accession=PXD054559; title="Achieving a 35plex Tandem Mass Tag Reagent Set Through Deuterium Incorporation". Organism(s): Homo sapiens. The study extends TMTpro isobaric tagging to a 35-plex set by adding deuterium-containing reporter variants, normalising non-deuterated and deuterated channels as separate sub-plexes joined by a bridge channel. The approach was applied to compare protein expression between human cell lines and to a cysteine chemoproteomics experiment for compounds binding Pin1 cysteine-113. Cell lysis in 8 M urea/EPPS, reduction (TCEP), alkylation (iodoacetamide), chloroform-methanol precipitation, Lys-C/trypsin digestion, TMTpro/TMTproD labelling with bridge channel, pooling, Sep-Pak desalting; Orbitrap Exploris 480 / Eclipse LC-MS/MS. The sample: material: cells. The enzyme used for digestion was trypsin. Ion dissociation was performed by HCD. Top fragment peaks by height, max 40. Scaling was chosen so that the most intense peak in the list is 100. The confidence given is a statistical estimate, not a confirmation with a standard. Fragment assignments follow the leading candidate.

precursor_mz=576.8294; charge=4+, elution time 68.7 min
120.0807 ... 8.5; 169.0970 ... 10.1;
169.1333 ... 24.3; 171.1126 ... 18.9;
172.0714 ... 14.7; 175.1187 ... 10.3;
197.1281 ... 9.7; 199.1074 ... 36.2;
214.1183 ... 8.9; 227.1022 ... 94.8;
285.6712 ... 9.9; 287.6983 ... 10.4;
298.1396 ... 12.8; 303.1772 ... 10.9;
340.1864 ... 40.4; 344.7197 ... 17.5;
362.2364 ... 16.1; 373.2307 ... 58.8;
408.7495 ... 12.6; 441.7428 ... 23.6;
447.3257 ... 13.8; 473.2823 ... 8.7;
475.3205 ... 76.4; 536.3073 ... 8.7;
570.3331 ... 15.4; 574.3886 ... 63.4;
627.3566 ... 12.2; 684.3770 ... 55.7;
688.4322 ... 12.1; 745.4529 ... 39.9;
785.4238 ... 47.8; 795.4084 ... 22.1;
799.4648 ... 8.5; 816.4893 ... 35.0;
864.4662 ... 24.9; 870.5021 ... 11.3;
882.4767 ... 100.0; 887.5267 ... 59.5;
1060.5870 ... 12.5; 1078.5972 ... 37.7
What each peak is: 175.12 y1, 303.18 y3, 473.28 y5, 570.33 y6, 285.67 y6^2, 627.36 y7, 684.38 y8, 785.42 y9, 882.48 y10, 441.74 y10^2, 1078.60 y12, 362.24 b1, 475.32 b2, 574.39 b3, 688.43 b4, 745.45 b5, 816.49 b6, 887.53 b7, 864.47 y10-18, 1060.59 y12-18, 799.46 b6-17, 870.50 b7-17, 447.33 a2, 169.10 int AP, 169.13 int PV-28, 171.11 int AV, 172.07 int NG, 197.13 int PV, 199.11 int PT, 214.12 int VN, 227.10 int PE, 298.14 int APE, 340.19 int PEL, 536.31 int PELPV
Suggested sequence: [TMTpro]-GIVNGAAPELPVPTGGPAVGAR [0.99]
Calculated monoisotopic mass: 2303.2922 Da
Error: -1.6 ppm
Intensity explained: 88%
Bonds covered: 16 of 21
Protein match: V-type proton ATPase subunit B, brain isoform (ATP6V1B2, P21281)
Residues: 8-29
Neutral mass: 2303.288 Da
Order not fixed by the main ion series: P8-L10, P11-V12, A18-V19, G20-A21